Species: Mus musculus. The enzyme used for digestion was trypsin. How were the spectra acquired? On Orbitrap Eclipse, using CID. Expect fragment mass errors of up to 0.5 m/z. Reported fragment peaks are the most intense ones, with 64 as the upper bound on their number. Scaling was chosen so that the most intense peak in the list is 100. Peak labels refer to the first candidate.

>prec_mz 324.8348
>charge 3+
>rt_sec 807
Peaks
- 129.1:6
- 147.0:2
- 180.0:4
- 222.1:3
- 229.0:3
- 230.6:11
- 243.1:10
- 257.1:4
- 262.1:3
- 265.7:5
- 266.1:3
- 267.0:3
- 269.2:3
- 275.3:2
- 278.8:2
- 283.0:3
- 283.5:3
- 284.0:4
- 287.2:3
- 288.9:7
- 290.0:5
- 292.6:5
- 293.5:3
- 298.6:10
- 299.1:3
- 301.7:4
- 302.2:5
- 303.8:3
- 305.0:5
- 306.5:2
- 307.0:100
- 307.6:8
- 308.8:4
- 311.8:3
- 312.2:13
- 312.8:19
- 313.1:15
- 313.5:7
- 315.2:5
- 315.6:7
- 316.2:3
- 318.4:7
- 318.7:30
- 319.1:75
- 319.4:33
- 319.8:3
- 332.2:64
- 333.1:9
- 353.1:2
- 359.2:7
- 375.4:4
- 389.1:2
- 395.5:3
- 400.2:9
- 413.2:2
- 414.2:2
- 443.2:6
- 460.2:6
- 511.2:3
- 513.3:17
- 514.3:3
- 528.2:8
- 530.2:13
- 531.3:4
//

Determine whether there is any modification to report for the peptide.
Modifications to report: none.

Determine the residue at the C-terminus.
K (lysine).

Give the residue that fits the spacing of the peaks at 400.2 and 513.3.
Observed 113.1, residue mass 113.1, matched to leucine or isoleucine (L/I).

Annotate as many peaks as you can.
y1 147.0, y3 332.2, y4 460.2, y4++ 230.6, b3 400.2, b4 513.3, b5-H2O++ 312.2, p-H2O+++ 319.1, b4 M+1 514.3

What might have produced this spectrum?
#1 FHDLQGQK | confident

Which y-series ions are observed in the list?
y1, y3 and y4.

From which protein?
Retinol dehydrogenase 12 (Rdh12, Q8BYK4), residues 185 to 192.

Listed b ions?
b3 and b4.